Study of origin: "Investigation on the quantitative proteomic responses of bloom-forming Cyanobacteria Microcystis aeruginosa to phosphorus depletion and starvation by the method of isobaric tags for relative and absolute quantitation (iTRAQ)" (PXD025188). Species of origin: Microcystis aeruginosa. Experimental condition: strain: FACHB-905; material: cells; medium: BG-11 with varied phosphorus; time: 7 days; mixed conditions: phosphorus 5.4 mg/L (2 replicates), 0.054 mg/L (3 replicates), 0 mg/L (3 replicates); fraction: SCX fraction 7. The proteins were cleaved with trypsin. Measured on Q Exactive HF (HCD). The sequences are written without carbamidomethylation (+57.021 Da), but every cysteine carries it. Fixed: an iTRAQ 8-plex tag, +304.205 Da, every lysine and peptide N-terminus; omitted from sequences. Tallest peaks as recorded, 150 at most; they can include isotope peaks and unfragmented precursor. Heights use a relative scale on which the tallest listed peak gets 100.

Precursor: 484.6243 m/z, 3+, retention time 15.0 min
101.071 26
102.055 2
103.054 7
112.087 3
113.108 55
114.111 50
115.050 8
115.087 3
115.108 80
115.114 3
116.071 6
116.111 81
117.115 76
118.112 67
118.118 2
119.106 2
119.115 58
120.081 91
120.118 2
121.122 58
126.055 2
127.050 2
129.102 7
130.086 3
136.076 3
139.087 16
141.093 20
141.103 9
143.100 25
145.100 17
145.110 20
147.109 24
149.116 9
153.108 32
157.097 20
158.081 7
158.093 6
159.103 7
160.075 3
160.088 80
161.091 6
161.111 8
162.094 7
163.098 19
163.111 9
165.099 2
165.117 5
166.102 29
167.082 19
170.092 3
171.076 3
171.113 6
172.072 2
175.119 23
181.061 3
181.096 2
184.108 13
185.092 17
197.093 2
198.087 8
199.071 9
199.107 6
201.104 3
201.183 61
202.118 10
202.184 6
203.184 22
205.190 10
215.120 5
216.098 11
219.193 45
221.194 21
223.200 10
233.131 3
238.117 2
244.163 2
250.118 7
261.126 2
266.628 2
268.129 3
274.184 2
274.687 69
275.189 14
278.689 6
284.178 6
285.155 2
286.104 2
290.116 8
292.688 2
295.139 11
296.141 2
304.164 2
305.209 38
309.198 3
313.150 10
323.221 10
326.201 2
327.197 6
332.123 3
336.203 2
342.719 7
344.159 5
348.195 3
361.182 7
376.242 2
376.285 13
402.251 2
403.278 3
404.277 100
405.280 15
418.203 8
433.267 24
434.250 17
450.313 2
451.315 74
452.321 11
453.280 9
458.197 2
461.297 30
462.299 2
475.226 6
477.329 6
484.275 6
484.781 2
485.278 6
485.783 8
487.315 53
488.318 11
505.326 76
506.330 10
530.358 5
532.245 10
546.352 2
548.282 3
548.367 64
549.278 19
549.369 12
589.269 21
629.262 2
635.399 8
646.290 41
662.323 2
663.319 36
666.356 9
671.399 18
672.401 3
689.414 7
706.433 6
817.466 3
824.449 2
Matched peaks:
- 451.32: y1 +K
- 548.37: y2 +P
- 274.69: y2++
- 635.40: y3 +S
- 404.28: b1 +V
- 505.33: b2 +T
- 689.41: b4 +PS
- 817.47: b5 +Q
- 530.36: y2-H2O
- 309.20: y3-H2O++
- 487.32: b2-H2O
- 671.40: b4-H2O
- 376.29: a1
- 477.33: a2
- 295.14: internal PSQ-H2O
- 313.15: internal PSQ
- 101.07: immonium Q
- 305.21: cleaved tag
- 113.11: tag reporter
- 114.11: tag reporter
- 115.11: tag reporter
- 115.11: tag reporter
- 116.11: tag reporter
- 117.12: tag reporter
- 118.11: tag reporter
- 118.12: tag reporter
- 119.11: tag reporter
- 119.12: tag reporter
- 120.12: tag reporter
- 121.12: tag reporter
- 275.19: y2++ isotope
- 296.14: internal PSQ-H2O isotope
- 405.28: b1 isotope
- 452.32: y1 isotope
- 488.32: b2-H2O isotope
- 506.33: b2 isotope
- 549.37: y2 isotope
- 672.40: b4-H2O isotope
Best match: VTPSQSPK (0.98)
Mods: only the fixed ones | Calculated monoisotopic mass: 1450.8605 Da | Share of listed intensity explained: 49% | Bonds covered: 6 of 7 | Protein: Ycf66 family protein (MAE_25270, B0JI51) | Species: Microcystis aeruginosa | Precursor neutral mass: 1450.851 Da | Stretches of unproven order: P3-S4